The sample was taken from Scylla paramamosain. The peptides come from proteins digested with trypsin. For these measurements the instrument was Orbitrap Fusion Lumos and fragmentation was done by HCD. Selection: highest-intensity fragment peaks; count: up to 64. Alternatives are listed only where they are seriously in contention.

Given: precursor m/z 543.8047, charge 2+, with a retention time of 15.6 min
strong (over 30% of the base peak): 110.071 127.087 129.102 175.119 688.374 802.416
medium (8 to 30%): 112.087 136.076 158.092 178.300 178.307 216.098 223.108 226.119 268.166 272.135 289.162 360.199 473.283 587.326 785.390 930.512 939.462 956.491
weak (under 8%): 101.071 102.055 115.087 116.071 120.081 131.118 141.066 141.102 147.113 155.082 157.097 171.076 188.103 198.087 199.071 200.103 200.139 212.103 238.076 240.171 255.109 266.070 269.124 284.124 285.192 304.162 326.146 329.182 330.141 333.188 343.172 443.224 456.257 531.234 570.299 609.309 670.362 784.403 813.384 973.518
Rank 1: IK(carb)NTNLANR
Confidence: more likely than not
Alternative assignments: (carb)-IKNTNLANR - less likely
The peaks do not settle the modification site.
Protein match: Peptidase S1 domain-containing protein (O3P69_016457, A0AAW0TGC7)
Residues: 500-508
Taxon: Scylla paramamosain
Observed mass: 1085.595 Da
Matched peaks (first sequence):
mz,ion
112.09,R-NH3 immonium
158.09,y_1-NH3+
175.12,y_1+
188.10,int(NT-CO)
198.09,int(NT-H2O)
216.10,int(NT)
268.17,b_2-NH3+
272.14,y_2-NH3+
285.19,b_2+
289.16,y_2+
329.18,int(TNL)
330.14,int(NTN)
343.17,y_3-NH3+
360.20,y_3+
443.22,int(NTNL)
456.26,y_4-NH3+
473.28,y_4+
570.30,y_5-NH3+
587.33,y_5+
670.36,y_6-H2O+
688.37,y_6+
784.40,y_7-H2O+
785.39,y_7-NH3+
802.42,y_7+
956.49,y_8-NH3+
973.52,y_8+